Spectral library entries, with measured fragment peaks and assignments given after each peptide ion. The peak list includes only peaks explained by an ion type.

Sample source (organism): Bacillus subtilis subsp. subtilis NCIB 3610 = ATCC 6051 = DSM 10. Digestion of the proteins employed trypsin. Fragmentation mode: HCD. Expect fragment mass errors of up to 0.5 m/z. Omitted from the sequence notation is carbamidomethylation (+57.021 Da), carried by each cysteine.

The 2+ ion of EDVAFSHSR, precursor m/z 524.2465
217.08 ... 13 "a2"
227.05 ... 22 "b2-H2O"
245.15 ... 54 "b2"
262.05 ... 15 "y2"
317.24 ... 15 "y5++"
326.20 ... 25 "b3-H2O"
344.12 ... 24 "b3"
352.66 ... 17 "y6++"
382.14 ... 5 "y3-NH3"
397.12 ... 14 "b4-H2O"
399.20 ... 17 "y3"
402.42 ... 22 "y7++"
415.18 ... 8 "b4"
486.18 ... 53 "y4"
487.19 ... 9 "y4 isotope"
515.33 ... 31 "p-H2O++"
616.23 ... 6 "y5-NH3"
633.27 ... 59 "y5"
634.25 ... 16 "y5 isotope"
704.47 ... 100 "y6"
803.30 ... 16 "y7"
Assignment confidence: 99%

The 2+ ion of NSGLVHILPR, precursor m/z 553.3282
202.10 ... 36 "b2"
254.19 ... 41 "y2-H2O"
259.07 ... 43 "b3"
272.17 ... 37 "y2"
318.36 ... 58 "y5++"
367.27 ... 23 "y3-H2O"
372.21 ... 34 "b4"
385.23 ... 41 "y3"
424.25 ... 34 "y7++"
452.76 ... 40 "y8++"
454.23 ... 23 "b5-NH3"
496.41 ... 34 "y9++"
498.24 ... 61 "y4"
635.31 ... 100 "y5"
734.39 ... 63 "y6"
904.44 ... 29 "y8"
Assignment confidence: 99%

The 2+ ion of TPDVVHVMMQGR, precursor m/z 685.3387
232.10 ... 5 "y2"
296.15 ... 13 "b3-H2O"
314.18 ... 54 "b3"
343.12 ... 7 "y3-NH3"
360.18 ... 7 "y3"
385.21 ... 30 "a4"
395.17 ... 9 "b4-H2O"
413.17 ... 38 "b4"
429.83 ... 35 "y7++"
440.17 ... 4 "b8++"
479.33 ... 11 "y8++"
484.18 ... 8 "a5"
491.19 ... 15 "y4"
494.14 ... 8 "b5-H2O"
512.16 ... 11 "b5"
528.91 ... 12 "y9++"
586.49 ... 15 "y10++"
622.17 ... 58 "y5"
623.28 ... 11 "y5 isotope"
631.20 ... 7 "b6-H2O"
634.95 ... 27 "y11++"
649.23 ... 9 "b6"
676.55 ... 18 "p-H2O++"
721.30 ... 62 "y6"
722.36 ... 10 "y6 isotope"
748.30 ... 5 "b7"
858.32 ... 100 "y7"
859.35 ... 32 "y7 isotope"
957.40 ... 53 "y8"
958.42 ... 16 "y8 isotope"
1056.54 ... 12 "y9"
1057.56 ... 5 "y9 isotope"
1171.55 ... 16 "y10"
1172.51 ... 9 "y10 isotope"
Assignment confidence: 99%